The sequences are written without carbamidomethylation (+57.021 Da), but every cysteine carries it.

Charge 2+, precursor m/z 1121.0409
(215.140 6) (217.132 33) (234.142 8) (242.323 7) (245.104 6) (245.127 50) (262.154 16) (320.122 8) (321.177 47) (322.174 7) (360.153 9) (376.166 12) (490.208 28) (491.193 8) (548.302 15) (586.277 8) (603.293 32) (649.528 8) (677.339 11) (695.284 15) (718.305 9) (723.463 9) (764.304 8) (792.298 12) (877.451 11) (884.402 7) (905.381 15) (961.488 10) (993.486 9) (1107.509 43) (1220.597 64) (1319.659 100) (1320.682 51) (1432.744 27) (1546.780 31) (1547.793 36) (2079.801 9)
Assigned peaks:
234.142  y2 +SK
321.177  y3 +S
548.302  y5 +QV
677.339  y6 +E
877.451  y8 +TV
1107.509  y10 +DD
1220.597  y11 +L
1319.659  y12 +V
1432.744  y13 +I
1546.780  y14 +N
961.488  y17++ +PFM
320.122  b3 +GFD
695.284  b6 +PFM
792.298  b7-NH3
905.381  b8-NH3
217.132  internal PF-CO
245.127  internal PF
360.153  internal FDP
376.166  internal PFM
490.208  internal PFMN
491.193  internal DPFM
603.293  internal PFMNI
1547.793  y14 iso1
Proposed peptide: GFDPFMNIVLDDTVEQVSSK
How sure: 0.99
PTMs: none | Molecular formula: C99H153N23O34S | Theoretical neutral mass: 2240.0671 Da | Precursor mass error: +0.1 ppm | Explained intensity: 80% | Backbone bonds with an ion: 11 of 19 | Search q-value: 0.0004 | From protein: Small nuclear ribonucleoprotein G (TRIADDRAFT_38015, B3S395) | Protein positions: 33-52 | Observed mass: 2240.067 Da | Stretches of unproven order: G1-D3, P4-M6, T13-V14, Q16-V17, S19-K20

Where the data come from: Biological source: Trichoplax sp. H2. The sample: material: whole animals. Protease: trypsin. Run on Q Exactive, fragmented with HCD.